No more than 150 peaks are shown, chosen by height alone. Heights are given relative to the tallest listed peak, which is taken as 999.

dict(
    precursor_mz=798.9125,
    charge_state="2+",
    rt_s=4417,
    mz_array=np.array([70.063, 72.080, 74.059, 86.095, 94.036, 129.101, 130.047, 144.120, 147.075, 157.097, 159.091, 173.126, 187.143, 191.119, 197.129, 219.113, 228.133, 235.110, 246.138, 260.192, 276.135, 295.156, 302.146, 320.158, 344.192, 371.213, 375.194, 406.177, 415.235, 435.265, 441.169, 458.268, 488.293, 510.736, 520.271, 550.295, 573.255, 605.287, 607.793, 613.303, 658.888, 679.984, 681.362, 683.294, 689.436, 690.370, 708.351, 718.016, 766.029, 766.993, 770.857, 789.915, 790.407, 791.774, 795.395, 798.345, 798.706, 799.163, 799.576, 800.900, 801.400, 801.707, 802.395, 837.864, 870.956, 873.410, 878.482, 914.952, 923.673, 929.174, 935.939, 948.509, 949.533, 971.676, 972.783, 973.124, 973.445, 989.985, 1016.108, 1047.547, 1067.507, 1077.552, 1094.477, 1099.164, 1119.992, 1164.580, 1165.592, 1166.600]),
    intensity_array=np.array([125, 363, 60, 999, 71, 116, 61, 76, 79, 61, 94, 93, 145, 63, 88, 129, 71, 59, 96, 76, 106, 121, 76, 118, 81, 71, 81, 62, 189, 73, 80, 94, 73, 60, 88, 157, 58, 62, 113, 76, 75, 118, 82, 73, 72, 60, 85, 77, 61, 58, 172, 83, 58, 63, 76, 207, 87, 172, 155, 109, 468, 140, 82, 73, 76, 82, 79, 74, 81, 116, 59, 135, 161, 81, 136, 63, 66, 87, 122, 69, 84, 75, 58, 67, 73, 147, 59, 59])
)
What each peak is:
435.27: y3
550.30: y4
948.51: y8
1077.55: y9
1164.58: y10
219.11: b2
320.16: b3
520.27: b5
302.15: b3-H2O
415.24: b4-H2O
191.12: a2
789.92: precursor-H2O^2
790.41: precursor-NH3^2
72.08: imm(V)
74.06: imm(T)
86.10: imm(L/I)
1165.59: y10 isotope
1166.60: y10 2nd isotope
Peptide call: AFTLSEADVIDFLR, high, 99%
Modified residues: none; Formula: C73H113N17O23; Theoretical neutral mass: 1595.8195 Da; Taxon: Methylotuvimicrobium alcaliphilum; Neutral mass: 1595.810 Da

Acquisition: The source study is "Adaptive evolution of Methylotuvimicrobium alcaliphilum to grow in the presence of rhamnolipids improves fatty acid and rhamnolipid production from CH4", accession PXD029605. This sample is of Methylotuvimicrobium alcaliphilum 20Z origin. Sample conditions: material: cells; medium: Pi medium with methane. Cleaved with trypsin. Measured on 6550 iFunnel Q-TOF LC/MS.